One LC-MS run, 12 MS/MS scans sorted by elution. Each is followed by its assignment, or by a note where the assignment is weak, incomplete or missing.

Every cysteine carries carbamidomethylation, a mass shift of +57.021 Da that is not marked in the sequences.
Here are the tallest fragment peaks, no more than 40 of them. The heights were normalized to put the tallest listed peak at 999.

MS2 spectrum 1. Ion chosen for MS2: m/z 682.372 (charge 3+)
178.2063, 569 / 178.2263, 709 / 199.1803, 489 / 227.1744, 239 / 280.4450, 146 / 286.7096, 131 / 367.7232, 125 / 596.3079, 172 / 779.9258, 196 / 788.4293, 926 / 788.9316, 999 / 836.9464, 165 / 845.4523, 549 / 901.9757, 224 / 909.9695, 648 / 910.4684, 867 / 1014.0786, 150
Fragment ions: y(12)++ = 788.4293; y(13)++ +N = 845.4523; y(14)++ +E = 909.9695; b(2)+ +LL = 227.1744; b(13)++ = 836.9464; y(12)-NH3++ = 779.9258; a(2)+ = 199.1803; y(12)++ M+1 = 788.9316; y(14)++ M+1 = 910.4684
Suggested sequence: LLENPTINHQK[+114.0429]NRPTR
Probability correct: 90%

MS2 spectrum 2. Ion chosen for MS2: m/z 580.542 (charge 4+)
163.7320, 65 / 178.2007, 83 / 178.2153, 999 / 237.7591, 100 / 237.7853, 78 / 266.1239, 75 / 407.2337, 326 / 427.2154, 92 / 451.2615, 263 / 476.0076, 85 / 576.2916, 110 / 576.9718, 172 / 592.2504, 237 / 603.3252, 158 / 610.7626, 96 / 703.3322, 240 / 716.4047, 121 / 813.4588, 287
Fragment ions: y(4)+ = 603.3252; y(5)+ +L = 716.4047; y(6)+ +P = 813.4588; y(6)++ = 407.2337; b(3)+ +HGA = 266.1239; b(6)+ +NPD = 592.2504; b(11)++ = 610.7626; b(13)++ +GK = 703.3322; parent-NH3++++ = 576.2916
Suggested sequence: HGANPDLRDEDGKTPLDK[+114.0429]AR
Probability correct: 90%

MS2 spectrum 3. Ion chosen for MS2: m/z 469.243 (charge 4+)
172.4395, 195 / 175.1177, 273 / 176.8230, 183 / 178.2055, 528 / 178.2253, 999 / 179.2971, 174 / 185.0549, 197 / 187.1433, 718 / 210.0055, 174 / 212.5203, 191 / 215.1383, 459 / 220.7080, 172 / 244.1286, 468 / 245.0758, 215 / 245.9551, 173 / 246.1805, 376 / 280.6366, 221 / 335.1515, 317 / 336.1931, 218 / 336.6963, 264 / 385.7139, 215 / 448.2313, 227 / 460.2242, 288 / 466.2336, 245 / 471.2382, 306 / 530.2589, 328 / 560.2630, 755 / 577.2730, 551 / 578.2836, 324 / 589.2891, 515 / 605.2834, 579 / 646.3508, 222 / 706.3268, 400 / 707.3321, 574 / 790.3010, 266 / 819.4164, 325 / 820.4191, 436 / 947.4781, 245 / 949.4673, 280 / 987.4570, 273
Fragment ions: y(2)+ +VK = 246.1805; y(5)+ +DED = 605.2834; y(6)+ +T = 706.3268; y(7)+ +L = 819.4164; b(6)++ = 385.7139; y(9)-H2O+ = 987.4570
Suggested sequence: K[+114.0429]DNKVAVGELTDEDVK
Probability correct: 70%
Close rivals: KDNK[+114.0429]VAVGELTDEDVK, probability 15%

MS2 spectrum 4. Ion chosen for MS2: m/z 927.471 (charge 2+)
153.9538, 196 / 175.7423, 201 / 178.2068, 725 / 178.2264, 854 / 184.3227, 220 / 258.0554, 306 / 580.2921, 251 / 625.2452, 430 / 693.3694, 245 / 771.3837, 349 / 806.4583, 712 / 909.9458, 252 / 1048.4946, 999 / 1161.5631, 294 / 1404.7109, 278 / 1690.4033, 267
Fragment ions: y(5)+ = 625.2452; y(9)+ = 1048.4946; y(10)+ +L = 1161.5631; b(4)+ = 580.2921; b(5)+ +I = 693.3694; b(6)+ +L = 806.4583
Suggested sequence: K[+114.0429]AHEILPNLVCCSAK
Probability correct: 90%

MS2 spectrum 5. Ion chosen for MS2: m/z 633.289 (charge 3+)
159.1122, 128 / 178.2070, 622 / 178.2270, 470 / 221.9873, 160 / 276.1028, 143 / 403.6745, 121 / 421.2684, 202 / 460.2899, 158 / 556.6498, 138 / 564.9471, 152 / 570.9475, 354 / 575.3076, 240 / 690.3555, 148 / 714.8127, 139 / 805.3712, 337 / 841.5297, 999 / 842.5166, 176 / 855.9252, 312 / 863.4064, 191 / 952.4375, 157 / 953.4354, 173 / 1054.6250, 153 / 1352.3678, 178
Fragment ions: y(4)+ = 460.2899; y(7)+ +DDD = 805.3712; y(8)+ +F = 952.4375; y(13)++ = 863.4064; y(8)+ M+1 = 953.4354
Suggested sequence: GDGKWCK[+114.0429]FDDDVVSR
Probability correct: 45%
Close rivals: GDGK[+114.0429]WCKFDDDVVSR, probability 45%

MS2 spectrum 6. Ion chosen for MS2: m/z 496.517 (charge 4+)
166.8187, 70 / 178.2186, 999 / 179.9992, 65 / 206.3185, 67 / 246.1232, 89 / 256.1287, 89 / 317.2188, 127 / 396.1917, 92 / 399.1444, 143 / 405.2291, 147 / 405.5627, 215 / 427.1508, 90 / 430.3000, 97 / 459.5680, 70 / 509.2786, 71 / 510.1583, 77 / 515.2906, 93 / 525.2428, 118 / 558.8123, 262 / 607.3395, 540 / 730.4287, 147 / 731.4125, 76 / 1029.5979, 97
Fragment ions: y(3)+ +GIK = 317.2188; y(4)+ +I = 430.3000; y(6)+ +YH = 730.4287; y(8)+ +GK[+114.0429] = 1029.5979; y(8)++ = 515.2906; y(9)++ +S = 558.8123; y(10)++ +P = 607.3395; y(10)+++ = 405.2291; internal PAS = 256.1287; y(10)+++ M+1 = 405.5627
Suggested sequence: IPASWTNPSGK[+114.0429]YHIGIK
Probability correct: 90%

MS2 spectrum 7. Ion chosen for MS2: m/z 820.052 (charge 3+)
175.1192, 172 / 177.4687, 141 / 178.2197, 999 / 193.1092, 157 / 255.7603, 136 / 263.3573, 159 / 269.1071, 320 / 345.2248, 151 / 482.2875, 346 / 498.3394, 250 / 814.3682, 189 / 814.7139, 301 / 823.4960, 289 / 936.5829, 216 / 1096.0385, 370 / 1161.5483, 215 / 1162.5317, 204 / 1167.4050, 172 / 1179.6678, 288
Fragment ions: y(1)+ +R = 175.1192; y(3)+ +GL = 345.2248; y(4)+ +H = 482.2875; y(6)+ +VK[+114.0429] = 823.4960; y(7)+ +L = 936.5829; y(9)+ +NE = 1179.6678; b(2)+ +HM = 269.1071
Suggested sequence: HMSEFMECNLNELVK[+114.0429]HGLR
Probability correct: 90%

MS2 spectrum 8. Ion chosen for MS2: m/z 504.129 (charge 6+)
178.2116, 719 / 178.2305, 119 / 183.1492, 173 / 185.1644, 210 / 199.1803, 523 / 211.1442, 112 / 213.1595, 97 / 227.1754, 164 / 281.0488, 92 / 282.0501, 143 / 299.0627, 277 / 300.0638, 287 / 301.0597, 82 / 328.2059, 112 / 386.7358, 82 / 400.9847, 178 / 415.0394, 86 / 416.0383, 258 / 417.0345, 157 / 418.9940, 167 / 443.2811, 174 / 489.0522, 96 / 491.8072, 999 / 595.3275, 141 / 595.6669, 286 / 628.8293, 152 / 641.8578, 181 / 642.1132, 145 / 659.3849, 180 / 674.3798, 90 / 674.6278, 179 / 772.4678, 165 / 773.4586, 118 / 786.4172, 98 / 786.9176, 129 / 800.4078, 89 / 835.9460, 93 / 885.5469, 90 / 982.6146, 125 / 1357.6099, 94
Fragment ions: y(5)+ = 659.3849; y(6)+ +I = 772.4678; y(6)++ = 386.7358; y(7)+ +L = 885.5469; y(7)++ = 443.2811; y(8)+ +P = 982.6146; y(8)++ = 491.8072; y(8)+++ = 328.2059; b(2)+ +LI = 227.1754; a(2)+ = 199.1803
Suggested sequence: LIVIEEK[+114.0429]DVVYKHFPIPLINRLEK
Probability correct: 40%
Close rivals: LIVIEEKDVVYK[+114.0429]HFPIPLINRLEK, probability 20%; none of these, probability 40%

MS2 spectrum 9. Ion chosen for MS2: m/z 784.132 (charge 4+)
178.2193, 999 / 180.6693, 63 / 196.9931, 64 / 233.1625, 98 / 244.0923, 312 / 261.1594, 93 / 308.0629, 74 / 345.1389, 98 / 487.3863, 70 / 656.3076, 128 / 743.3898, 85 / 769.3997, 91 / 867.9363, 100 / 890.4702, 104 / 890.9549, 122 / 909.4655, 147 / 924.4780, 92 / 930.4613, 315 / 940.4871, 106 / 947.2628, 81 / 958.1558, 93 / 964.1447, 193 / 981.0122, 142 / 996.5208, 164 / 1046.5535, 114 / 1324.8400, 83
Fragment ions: y(11)++ = 656.3076; y(16)++ = 996.5208; y(23)+++ = 930.4613; y(24)+++ +T = 964.1447; b(2)+ +DQ = 244.0923; b(3)+ +T = 345.1389; b(16)++ = 940.4871
Suggested sequence: DQTPDENDQVIVK[+114.0429]IIGHFYASQM[+15.9949]AQR
Probability correct: 60%
Close rivals: none of these, probability 40%

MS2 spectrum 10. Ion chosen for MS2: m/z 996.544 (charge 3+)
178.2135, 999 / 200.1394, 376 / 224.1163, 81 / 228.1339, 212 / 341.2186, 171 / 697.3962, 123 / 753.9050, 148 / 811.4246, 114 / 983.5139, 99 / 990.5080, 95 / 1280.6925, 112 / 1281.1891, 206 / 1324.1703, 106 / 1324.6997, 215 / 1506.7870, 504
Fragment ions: y(6)+ = 697.3962; y(7)+ +N = 811.4246; y(10)+ +NLK[+114.0429] = 1280.6925; y(12)+ +PE = 1506.7870; y(12)++ = 753.9050; b(2)+ +NL = 228.1339; b(3)+ +I = 341.2186; a(2)+ = 200.1394
Suggested sequence: NLISPDLGVVFLNVPENLK[+114.0429]NPEPNIK
Probability correct: 60%
Close rivals: none of these, probability 40%

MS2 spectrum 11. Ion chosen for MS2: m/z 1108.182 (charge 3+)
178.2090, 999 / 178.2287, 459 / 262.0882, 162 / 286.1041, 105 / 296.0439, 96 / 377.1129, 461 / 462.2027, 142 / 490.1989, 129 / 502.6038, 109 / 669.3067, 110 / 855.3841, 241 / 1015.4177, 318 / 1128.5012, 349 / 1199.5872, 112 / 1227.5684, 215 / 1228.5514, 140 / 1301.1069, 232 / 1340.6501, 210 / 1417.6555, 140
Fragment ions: y(7)+ = 855.3841; y(8)+ +C = 1015.4177; y(9)+ +I = 1128.5012; y(10)+ +V = 1227.5684; y(11)+ +L = 1340.6501; b(2)+ +TC = 262.0882; b(3)+ +D = 377.1129; b(4)+ +I = 490.1989; a(4)+ = 462.2027
Suggested sequence: TCDISFSDPDDLLNFK[+114.0429]LVICPDEGFYK
Probability correct: 90%

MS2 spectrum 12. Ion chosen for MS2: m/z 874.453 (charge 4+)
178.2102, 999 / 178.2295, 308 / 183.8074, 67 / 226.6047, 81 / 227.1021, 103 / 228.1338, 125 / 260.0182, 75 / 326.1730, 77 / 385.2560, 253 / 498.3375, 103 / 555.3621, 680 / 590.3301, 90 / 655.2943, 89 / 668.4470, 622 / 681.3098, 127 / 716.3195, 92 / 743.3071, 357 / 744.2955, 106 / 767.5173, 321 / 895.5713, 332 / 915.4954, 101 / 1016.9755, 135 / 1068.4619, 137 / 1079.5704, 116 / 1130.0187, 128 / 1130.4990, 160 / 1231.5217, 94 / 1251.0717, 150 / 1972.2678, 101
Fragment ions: y(3)+ +PIR = 385.2560; y(4)+ +L = 498.3375; y(5)+ +G = 555.3621; y(6)+ +L = 668.4470; y(7)+ +V = 767.5173; y(8)+ +Q = 895.5713; b(6)+ = 743.3071; b(9)+ +PLD = 1068.4619; b(10)+ +Y = 1231.5217; b(16)++ = 1016.9755; b(18)++ +PE = 1130.0187; b(20)++ +LE = 1251.0717; internal PE = 227.1021; internal VQ = 228.1338; internal PLD = 326.1730; internal YAK[+114.0429]I = 590.3301; internal PDPELE = 681.3098
Suggested sequence: CPEDQLPLDYAK[+114.0429]IYPDPELEVQVLGLPIR
Probability correct: 90%

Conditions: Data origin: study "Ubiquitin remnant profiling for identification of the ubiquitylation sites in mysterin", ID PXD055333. The sample material stems from Homo sapiens. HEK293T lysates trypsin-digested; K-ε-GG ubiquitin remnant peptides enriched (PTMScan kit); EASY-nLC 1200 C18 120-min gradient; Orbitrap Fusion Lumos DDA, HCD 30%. The sample: strain: HEK293T; material: cells; genotype: mysterin wild type overexpression; extract: K-ε-GG ubiquitin remnant peptide enrichment. The sample was digested using trypsin. Mass spectrometer: Orbitrap Fusion Lumos. Fragmentation method: HCD.